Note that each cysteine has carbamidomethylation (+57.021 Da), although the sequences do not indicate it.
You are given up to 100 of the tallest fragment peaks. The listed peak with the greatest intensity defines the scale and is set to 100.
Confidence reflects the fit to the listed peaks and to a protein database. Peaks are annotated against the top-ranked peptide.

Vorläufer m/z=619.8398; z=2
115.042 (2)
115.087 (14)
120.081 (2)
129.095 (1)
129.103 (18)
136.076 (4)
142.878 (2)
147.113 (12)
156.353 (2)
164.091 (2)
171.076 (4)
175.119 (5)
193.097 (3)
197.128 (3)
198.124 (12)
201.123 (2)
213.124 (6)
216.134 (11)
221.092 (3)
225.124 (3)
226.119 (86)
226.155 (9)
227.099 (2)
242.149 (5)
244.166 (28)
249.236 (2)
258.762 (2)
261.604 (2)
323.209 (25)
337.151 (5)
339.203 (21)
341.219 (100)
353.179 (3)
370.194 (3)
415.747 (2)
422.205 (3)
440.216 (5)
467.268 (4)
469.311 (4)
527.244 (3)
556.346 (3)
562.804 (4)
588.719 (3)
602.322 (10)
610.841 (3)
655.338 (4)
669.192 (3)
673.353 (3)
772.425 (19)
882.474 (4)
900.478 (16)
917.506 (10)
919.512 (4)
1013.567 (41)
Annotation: 129.103 [y(1)-H2O], 147.113 [y(1)], 198.124 [a(2)], 216.134 [int. SK], 226.119 [b(2)], 226.155 [y(2)-H2O], 242.149 [int. QL], 244.166 [y(2)], 323.209 [y(3)-H2O], 339.203 [b(3)], 341.219 [y(3)], 469.311 [y(4)], 556.346 [y(5)], 562.804 [y(10)-NH3++], 610.841 [precursor-H2O++], 772.425 [y(7)], 882.474 [y(8)-H2O], 900.478 [y(8)], 1013.567 [y(9)]
What it could be:
1. PQLQSESKPPK (99%)
Formula: C54H91N15O18 | Monoisotopic mass: 1237.6667 Da | Precursor mass error: -1.3 ppm | Backbone bonds with an ion: 8 of 10 | Protein match: G patch domain-containing protein 4 (GPATCH4, Q5T3I0) | Residues: 193-203 | Organism: Homo sapiens | Measured neutral mass: 1237.665 Da | Order not shown by the fragments: P1-Q2, S5-E6

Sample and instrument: This sample is of Homo sapiens origin. The experiment used HCD for fragmentation.